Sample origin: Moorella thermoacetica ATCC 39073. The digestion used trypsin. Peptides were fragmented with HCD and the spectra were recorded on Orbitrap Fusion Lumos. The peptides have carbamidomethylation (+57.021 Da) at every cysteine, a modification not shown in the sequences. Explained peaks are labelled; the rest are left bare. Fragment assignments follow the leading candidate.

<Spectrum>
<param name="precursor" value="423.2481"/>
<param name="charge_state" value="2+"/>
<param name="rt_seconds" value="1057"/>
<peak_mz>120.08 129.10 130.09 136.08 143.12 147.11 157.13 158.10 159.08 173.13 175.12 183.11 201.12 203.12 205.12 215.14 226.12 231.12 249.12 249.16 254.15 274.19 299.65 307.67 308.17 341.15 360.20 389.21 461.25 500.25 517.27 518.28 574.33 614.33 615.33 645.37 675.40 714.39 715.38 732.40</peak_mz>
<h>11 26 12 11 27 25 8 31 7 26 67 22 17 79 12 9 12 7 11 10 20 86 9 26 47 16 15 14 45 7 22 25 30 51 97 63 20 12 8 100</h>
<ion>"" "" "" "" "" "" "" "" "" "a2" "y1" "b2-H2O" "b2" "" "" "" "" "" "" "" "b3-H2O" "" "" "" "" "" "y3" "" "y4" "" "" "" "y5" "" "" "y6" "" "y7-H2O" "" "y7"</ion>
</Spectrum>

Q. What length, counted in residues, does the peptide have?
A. Residues: 8.

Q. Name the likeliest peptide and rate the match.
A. ISALTGQR
How sure: 99%

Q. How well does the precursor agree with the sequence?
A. Calculated m/z 423.2456 implies an error of +5.9 ppm.